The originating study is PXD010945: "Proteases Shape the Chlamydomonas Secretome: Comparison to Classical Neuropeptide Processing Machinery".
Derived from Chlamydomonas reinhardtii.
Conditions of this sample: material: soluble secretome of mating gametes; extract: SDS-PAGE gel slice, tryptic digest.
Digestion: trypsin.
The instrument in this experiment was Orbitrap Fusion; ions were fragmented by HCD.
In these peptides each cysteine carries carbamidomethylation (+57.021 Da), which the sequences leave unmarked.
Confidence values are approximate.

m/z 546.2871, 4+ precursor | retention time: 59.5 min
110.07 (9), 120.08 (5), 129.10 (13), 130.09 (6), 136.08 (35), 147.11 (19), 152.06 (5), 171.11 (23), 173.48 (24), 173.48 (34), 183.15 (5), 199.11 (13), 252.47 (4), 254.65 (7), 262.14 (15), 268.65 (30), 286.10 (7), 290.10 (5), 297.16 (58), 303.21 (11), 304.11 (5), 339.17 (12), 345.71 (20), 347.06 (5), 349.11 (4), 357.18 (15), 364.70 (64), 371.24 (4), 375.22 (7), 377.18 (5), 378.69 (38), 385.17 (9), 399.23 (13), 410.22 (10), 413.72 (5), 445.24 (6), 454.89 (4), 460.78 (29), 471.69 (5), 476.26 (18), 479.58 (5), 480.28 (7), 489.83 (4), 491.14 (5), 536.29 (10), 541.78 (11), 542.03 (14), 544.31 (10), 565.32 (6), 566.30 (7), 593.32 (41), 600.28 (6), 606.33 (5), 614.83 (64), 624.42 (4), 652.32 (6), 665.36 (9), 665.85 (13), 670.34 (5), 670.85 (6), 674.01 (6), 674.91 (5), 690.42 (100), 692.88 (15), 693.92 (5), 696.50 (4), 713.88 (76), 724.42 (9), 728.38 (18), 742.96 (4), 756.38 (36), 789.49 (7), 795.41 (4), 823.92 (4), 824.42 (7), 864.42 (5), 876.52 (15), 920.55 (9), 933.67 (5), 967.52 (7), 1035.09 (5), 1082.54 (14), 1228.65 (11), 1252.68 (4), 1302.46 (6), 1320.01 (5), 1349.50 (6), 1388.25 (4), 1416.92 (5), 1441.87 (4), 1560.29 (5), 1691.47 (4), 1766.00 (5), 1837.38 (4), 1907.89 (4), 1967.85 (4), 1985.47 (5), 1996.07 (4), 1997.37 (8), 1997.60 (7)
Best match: RIEHGYPTPSLGRDEVLDK
Certainty: 0.99
Elemental formula: C95H152N28O31
Precursor mass error: +0.7 ppm
Explained intensity: 49%
Order taken from the database: R1-E3, S10-V16
Annotation: 110.07 [imm H] | 129.10 [y1-H2O] | 130.09 [y1-NH3] | 136.08 [imm Y] | 147.11 [y1] | 171.11 [internal LG] | 199.11 [internal PT] | 262.14 [y2] | 268.65 [b4++] | 297.16 [b5++] | 371.24 [a3] | 375.22 [y3] | 378.69 [b6++] | 399.23 [b3] | 410.22 [y11+++] | 476.26 [y13+++] | 536.29 [b4] | 541.78 [parent-H2O++++] | 542.03 [parent-NH3++++] | 565.32 [a5] | 566.30 [y10++] | 593.32 [b5] | 614.83 [y11++] | 665.36 [y12++] | 665.85 [y12++ M+1] | 713.88 [y13++] | 728.38 [a6] | 756.38 [b6] | 795.41 [y14++] | 823.92 [y15++] | 824.42 [y15++ M+1] | 1228.65 [y11]